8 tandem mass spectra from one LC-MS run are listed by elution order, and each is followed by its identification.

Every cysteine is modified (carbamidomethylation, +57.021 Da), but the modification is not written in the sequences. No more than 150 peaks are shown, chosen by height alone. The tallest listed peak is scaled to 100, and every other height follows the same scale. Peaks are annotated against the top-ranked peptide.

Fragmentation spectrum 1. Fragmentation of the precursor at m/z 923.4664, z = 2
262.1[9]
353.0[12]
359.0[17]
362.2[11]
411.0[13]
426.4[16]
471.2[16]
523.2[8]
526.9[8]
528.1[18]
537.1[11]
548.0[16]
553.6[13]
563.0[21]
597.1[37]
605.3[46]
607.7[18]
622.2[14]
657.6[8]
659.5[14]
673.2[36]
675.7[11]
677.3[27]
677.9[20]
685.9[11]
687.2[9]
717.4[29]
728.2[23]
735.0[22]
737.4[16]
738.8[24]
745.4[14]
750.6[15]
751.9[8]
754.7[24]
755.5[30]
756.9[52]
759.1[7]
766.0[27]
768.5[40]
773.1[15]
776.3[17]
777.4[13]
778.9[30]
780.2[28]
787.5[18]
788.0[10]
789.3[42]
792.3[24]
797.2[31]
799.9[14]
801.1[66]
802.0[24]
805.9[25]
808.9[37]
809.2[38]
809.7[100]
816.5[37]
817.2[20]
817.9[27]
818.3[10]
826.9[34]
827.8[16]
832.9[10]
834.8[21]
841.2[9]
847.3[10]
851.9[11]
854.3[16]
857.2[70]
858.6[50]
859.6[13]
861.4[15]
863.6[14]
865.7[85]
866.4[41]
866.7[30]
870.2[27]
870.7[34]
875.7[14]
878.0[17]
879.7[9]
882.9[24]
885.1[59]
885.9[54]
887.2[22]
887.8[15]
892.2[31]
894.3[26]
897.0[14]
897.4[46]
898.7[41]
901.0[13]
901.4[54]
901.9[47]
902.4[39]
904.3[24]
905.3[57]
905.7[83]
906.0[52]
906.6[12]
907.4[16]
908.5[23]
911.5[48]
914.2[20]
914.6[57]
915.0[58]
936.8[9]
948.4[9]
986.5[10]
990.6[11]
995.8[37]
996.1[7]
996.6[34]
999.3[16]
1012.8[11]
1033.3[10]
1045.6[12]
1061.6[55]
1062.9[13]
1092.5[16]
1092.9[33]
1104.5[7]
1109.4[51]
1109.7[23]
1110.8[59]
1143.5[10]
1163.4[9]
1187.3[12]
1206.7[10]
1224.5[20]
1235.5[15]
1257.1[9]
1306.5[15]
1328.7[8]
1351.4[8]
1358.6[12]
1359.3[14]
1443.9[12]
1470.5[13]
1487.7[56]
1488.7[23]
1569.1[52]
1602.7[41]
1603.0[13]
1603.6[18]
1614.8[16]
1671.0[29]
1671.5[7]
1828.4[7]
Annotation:
359.0: b3
471.2: y4-17
605.3: b5-18
737.4: b6
816.5: b7-18
898.7: y8
914.6: parent-18^2
948.4: b8
1061.6: b9
1109.4: y10
1358.6: b12
1487.7: y13
1488.7: y13 13C
1602.7: y14
1614.8: b14
1671.5: b15
Proposed peptide: SRDYTNPNLPAEQKGR - 90%
Bond coverage: 8 of 15
Order not fixed by the main ion series: S1-R2, Y4-N6, P7-N8, P10-E12, Q13-K14

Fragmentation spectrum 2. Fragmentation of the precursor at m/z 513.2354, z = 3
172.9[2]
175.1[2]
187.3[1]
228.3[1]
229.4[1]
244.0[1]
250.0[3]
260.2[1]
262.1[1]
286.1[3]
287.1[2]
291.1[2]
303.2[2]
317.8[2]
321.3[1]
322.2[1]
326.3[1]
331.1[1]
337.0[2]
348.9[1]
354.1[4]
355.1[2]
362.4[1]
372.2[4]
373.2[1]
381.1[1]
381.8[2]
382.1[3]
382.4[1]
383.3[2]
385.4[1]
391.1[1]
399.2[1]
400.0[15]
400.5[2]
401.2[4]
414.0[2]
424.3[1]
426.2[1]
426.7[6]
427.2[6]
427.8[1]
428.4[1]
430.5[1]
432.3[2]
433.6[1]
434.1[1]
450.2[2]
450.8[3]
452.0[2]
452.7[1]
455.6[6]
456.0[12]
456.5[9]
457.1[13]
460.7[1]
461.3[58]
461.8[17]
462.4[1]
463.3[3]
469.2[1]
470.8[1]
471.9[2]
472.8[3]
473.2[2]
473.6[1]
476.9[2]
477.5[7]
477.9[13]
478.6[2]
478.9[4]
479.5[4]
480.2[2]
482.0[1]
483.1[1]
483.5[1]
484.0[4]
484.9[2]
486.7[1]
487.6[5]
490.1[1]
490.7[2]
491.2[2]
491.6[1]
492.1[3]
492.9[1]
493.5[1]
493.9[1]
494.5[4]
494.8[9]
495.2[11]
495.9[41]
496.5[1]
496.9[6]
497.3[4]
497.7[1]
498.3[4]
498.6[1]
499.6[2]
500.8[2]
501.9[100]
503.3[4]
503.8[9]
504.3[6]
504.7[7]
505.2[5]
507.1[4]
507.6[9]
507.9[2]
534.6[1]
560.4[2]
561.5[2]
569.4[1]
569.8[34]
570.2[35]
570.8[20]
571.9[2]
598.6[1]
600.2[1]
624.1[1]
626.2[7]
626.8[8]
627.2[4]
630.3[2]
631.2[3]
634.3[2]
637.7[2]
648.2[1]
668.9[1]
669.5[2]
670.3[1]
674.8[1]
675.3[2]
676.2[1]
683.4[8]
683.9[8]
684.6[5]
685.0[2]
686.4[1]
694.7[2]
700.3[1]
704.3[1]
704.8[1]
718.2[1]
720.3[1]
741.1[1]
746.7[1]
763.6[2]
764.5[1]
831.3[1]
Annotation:
172.9: b2
175.1: y1
400.0: b4
456.0: y12^3
503.8: y9-18^2
507.6: parent-18^3
570.2: y10^2
683.4: y12^2
Proposed peptide: GDNINGDAFDEKSR - 99%
Bond coverage: 3 of 13
Order not fixed by the main ion series: G1-D2, N3-I4, N5-S13

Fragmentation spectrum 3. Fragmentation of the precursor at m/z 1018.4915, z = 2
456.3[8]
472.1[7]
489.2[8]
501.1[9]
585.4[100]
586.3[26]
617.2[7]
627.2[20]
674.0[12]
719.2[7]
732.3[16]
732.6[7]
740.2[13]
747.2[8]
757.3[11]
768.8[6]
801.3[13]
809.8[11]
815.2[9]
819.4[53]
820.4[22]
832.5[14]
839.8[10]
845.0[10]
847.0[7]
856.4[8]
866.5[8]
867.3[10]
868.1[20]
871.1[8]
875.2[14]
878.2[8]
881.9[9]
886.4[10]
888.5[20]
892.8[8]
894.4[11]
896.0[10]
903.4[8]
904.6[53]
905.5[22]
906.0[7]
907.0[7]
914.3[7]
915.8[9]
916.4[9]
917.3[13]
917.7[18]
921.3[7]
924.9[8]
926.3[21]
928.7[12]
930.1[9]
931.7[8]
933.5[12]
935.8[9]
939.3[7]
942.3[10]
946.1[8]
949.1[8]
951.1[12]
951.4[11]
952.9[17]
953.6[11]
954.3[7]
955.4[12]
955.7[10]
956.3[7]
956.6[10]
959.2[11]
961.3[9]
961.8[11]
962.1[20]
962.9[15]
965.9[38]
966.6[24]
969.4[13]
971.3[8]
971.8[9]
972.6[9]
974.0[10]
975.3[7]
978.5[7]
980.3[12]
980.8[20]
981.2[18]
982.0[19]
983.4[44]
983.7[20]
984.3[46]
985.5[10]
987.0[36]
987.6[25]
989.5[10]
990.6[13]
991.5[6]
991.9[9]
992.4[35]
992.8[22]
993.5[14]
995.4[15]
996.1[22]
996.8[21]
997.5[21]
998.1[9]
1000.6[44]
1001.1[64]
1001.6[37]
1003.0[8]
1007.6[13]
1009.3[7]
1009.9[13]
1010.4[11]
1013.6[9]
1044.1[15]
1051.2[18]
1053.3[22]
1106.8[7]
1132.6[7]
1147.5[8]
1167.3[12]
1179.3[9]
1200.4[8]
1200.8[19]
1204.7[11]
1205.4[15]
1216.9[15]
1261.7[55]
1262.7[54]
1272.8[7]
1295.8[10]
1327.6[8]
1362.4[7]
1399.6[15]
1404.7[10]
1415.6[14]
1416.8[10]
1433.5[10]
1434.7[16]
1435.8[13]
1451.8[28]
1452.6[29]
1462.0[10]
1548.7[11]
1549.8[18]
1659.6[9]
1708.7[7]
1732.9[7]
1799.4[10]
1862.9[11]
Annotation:
585.4: y5
586.3: y5 13C
732.3: y6
757.3: b8-18
819.4: y7
820.4: y7 13C
832.5: b9
1147.5: y10
1204.7: y11
1261.7: y12
1262.7: y12 13C
1434.7: b15-17
1435.8: b15-17 13C
1451.8: b15
1452.6: b15 13C
1548.7: b16 or y15
Proposed peptide: TSNNASSLGGQSISM(+15.99)PEALR - 90%
Bond coverage: 6 of 19
Order not fixed by the main ion series: T1-L8, Q11-I13, P16-R20

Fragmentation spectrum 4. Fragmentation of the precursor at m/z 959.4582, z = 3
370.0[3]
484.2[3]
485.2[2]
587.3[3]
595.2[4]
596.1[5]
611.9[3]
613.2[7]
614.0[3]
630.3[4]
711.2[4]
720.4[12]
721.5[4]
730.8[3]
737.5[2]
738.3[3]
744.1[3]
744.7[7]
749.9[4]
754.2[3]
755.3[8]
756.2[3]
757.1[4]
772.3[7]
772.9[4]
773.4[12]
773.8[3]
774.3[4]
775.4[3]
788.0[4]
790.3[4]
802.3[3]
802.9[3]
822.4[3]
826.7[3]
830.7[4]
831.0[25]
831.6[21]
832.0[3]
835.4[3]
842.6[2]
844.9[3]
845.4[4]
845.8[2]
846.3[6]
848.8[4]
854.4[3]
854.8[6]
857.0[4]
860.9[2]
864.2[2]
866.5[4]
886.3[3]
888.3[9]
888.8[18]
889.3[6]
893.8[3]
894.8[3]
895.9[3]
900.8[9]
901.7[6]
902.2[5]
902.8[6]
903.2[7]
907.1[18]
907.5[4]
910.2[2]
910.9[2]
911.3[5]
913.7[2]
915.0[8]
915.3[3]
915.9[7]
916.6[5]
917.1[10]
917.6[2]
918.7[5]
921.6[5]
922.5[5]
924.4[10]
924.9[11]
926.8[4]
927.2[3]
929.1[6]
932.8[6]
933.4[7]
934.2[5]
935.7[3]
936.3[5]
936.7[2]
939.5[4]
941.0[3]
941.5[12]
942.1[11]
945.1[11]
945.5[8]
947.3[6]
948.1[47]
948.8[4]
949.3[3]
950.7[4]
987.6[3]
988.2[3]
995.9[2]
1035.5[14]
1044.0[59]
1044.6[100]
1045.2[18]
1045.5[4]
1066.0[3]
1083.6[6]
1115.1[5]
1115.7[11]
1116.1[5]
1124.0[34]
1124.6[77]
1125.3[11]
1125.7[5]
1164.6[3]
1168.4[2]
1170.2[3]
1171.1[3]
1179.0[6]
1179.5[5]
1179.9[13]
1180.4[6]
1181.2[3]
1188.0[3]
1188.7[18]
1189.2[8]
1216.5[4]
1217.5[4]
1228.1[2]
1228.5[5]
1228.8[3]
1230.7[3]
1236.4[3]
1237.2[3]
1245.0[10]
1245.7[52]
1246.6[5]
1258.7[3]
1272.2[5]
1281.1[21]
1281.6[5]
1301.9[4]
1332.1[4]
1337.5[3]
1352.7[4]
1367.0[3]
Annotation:
630.3: b7
720.4: y7
721.5: y7 13C
790.3: b8
831.0: y16^2
888.3: y17^2
907.1: y26^3
941.5: b19^2
945.1: y18^2
1035.5: y20-17^2 or y20-18^2
1044.0: y20^2
1124.0: y21^2
1216.5: b12
1245.0: y23^2
1281.1: y24^2
Proposed peptide: GTGTANQCPTIDGGSETFSFKPGKYAGK - 90%
Bond coverage: 10 of 27
Protein's organism: Arabidopsis thaliana
Order not fixed by the main ion series: G1-T2, G3-T4, N6-Q7, P9-T10, G13-S19, F20-K21, P22-K28

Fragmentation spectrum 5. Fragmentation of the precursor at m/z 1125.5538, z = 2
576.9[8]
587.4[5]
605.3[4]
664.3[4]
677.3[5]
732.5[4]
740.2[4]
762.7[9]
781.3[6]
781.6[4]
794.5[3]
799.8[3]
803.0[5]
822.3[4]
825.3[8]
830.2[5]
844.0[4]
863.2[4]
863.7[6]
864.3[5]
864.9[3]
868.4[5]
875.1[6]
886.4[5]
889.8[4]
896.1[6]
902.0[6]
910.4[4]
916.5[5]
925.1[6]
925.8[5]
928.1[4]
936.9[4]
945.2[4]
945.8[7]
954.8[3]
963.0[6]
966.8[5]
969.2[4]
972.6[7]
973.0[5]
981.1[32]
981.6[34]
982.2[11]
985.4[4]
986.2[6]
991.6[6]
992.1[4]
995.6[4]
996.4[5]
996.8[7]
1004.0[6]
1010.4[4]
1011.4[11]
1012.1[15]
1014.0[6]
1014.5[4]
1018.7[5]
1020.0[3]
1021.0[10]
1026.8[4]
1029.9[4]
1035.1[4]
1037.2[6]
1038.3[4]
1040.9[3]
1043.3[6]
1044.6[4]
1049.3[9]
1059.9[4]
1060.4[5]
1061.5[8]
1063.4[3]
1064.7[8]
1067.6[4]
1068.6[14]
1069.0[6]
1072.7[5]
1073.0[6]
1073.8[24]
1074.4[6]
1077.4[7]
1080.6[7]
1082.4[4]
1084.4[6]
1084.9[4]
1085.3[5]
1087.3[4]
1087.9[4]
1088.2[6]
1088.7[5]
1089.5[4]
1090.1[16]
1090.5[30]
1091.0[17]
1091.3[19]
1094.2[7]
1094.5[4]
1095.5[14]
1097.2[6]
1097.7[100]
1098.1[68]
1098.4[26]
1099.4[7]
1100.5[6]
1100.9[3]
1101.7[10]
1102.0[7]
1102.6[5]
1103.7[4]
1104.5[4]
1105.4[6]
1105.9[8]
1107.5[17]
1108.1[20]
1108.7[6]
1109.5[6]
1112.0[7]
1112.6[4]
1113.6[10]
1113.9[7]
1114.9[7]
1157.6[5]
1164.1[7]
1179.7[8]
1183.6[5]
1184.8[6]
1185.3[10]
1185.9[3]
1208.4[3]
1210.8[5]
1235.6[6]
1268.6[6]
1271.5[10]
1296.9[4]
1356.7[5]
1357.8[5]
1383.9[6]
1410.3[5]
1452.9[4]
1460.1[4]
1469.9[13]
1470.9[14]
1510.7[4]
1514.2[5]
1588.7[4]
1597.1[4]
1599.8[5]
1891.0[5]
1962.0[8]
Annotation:
587.4: a6
781.3: y7
868.4: b8-18
886.4: b8
981.1: b18^2
1011.4: y19^2
1049.3: y10-17
1095.5: b10-18
1113.6: b10
1268.6: b12-17
1356.7: b13
1357.8: b13 13C
1469.9: b14
1470.9: b14 13C
Proposed peptide: TKNAEARDNLATAIQEYAPSS - 90%
Bond coverage: 6 of 20
Order not fixed by the main ion series: T1-K2, N3-D8, N9-L10, A11-A13, Q15-A18, P19-S21

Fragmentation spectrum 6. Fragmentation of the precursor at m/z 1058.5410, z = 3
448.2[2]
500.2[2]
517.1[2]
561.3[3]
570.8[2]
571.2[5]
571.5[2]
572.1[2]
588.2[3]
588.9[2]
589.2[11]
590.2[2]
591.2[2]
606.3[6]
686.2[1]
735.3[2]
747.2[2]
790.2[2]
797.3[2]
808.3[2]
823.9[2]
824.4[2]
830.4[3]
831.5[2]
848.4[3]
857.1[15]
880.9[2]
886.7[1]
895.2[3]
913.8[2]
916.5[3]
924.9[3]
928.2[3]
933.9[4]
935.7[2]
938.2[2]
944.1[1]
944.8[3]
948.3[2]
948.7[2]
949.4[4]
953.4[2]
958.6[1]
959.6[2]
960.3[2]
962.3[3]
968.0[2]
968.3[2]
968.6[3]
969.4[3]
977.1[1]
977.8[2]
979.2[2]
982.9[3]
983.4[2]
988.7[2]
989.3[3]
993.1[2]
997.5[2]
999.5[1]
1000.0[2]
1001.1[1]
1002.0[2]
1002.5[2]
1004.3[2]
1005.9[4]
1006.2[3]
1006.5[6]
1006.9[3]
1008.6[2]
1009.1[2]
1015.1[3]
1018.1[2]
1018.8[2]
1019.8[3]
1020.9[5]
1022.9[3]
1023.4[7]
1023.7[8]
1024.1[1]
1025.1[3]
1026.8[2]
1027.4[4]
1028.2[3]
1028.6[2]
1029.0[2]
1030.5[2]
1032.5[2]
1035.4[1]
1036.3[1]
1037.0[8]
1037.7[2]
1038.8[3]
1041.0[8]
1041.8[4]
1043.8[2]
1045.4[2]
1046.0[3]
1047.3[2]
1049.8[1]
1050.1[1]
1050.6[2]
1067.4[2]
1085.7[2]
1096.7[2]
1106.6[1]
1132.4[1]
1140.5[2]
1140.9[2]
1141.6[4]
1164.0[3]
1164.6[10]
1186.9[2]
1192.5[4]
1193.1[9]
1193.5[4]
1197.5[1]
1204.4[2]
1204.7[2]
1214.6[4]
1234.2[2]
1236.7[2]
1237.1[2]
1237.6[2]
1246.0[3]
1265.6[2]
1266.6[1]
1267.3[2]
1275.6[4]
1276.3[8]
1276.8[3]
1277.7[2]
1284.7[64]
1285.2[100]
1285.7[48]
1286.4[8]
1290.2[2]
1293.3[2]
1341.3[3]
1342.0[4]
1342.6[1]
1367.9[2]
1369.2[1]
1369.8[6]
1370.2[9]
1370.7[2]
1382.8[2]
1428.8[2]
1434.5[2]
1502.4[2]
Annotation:
589.2: b6-17
590.2: b6-17 13C
606.3: b6
857.1: y25^3
1037.0: y19^2
1193.1: y23^2
1284.7: y25^2
1341.3: y26^2
1370.2: y27^2
Proposed peptide: ASNYGLPSGPSAPVDAFSSIDHKQPPLAPPR - 90%
Bond coverage: 5 of 30
Order not fixed by the main ion series: A1-Y4, P7-S8, G9-A12, P13-R31

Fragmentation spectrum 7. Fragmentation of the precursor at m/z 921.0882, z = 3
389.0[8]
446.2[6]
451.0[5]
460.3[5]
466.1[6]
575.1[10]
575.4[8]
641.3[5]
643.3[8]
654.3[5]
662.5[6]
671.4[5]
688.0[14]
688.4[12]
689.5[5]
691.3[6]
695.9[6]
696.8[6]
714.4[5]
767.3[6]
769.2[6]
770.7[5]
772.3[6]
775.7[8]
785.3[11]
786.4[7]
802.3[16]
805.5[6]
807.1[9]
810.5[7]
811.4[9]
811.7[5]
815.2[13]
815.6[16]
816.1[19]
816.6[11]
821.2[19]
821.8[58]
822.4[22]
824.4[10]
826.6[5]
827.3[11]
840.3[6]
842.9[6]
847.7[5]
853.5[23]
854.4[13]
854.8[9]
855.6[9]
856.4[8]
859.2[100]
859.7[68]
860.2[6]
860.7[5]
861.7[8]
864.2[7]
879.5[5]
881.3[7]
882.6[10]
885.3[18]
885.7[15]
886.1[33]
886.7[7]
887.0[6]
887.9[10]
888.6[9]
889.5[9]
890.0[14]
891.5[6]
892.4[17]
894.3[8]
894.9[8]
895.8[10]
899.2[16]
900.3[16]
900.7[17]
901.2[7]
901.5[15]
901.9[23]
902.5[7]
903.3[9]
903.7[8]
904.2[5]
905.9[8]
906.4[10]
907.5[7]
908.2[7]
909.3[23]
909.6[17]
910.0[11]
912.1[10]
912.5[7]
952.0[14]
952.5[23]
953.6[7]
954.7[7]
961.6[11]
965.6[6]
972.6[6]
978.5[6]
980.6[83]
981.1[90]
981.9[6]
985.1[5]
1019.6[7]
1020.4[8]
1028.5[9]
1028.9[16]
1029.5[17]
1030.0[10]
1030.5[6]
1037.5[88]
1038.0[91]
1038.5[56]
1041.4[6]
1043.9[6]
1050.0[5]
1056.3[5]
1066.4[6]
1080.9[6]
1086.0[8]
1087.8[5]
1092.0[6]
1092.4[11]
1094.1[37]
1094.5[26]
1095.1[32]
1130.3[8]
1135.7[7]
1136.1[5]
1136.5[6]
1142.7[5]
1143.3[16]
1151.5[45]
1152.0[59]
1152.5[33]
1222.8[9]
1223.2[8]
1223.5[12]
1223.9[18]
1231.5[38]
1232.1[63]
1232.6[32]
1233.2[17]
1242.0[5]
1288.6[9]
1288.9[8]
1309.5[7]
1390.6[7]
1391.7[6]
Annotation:
460.3: b4
575.1: b5
688.4: b6
689.5: b6 13C
714.4: y12^2
785.3: b7-17
786.4: b7-17 13C
802.3: b7
821.8: y14^2 or y21^3
859.2: b8 or y22^3
912.5: y7
952.0: y16^2
980.6: y17^2
1037.5: y18^2
1094.1: y19^2
1152.0: y20^2
1232.1: y21^2
1288.6: y22^2
Proposed peptide: GEICDINGTCVDAAEDEFFRLTTK - 90%
Bond coverage: 9 of 23
Order not fixed by the main ion series: G1-E2, T9-D12, A13-E17, F18-K24

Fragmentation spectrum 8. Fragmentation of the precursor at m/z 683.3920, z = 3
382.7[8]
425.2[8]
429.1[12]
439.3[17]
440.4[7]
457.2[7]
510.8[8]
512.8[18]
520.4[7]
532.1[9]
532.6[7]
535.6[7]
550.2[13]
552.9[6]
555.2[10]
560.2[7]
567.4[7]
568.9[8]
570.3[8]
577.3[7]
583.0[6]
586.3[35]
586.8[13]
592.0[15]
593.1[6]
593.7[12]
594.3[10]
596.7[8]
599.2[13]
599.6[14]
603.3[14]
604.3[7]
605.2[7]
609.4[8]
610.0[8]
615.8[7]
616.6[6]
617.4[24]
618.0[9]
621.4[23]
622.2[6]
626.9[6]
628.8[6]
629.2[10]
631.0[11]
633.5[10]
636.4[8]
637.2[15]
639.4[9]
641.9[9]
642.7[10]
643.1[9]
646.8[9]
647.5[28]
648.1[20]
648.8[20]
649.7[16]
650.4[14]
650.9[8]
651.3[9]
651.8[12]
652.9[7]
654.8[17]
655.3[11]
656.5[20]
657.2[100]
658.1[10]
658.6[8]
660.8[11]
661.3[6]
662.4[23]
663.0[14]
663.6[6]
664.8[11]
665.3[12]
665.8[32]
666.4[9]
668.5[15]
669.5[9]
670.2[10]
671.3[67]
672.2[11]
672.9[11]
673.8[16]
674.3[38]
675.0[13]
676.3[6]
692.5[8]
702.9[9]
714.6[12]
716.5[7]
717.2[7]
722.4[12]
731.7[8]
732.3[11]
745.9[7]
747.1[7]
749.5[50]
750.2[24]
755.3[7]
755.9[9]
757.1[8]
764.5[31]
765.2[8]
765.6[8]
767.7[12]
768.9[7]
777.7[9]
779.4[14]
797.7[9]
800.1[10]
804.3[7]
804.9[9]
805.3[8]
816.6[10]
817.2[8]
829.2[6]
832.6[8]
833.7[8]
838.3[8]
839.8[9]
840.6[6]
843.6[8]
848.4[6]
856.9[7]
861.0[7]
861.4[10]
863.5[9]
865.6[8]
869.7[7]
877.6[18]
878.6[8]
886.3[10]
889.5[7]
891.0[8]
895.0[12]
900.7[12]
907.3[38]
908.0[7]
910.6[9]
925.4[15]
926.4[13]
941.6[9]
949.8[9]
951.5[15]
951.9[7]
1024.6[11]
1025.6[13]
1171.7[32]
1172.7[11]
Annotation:
512.8: y9^2 or b9^2
586.3: y10^2
621.4: y5
622.2: y5 13C
633.5: b6-18
643.1: y11^2
692.5: y6
714.6: b13^2
749.5: y7
764.5: b7
877.6: b8
878.6: b8 13C
895.0: b16^2
1024.6: y9 or b9
1171.7: y10
1172.7: y10 13C
Proposed peptide: VVKIPNLIFDCGATFLLK - 99%
Bond coverage: 6 of 17
Order not fixed by the main ion series: V1-L7, F9-C11, T14-L16, L17-K18

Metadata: Organism of origin: Arabidopsis thaliana. Recorded for this sample: strain: Col-0; material: seedlings; time: 12 days growth; extract: Strep-Tactin affinity purification of TST-AGO1 complexes. The protease used was trypsin. For these measurements the instrument was Orbitrap Fusion and fragmentation was done by CID. Fragment masses are of low resolution, good to about 0.5 m/z.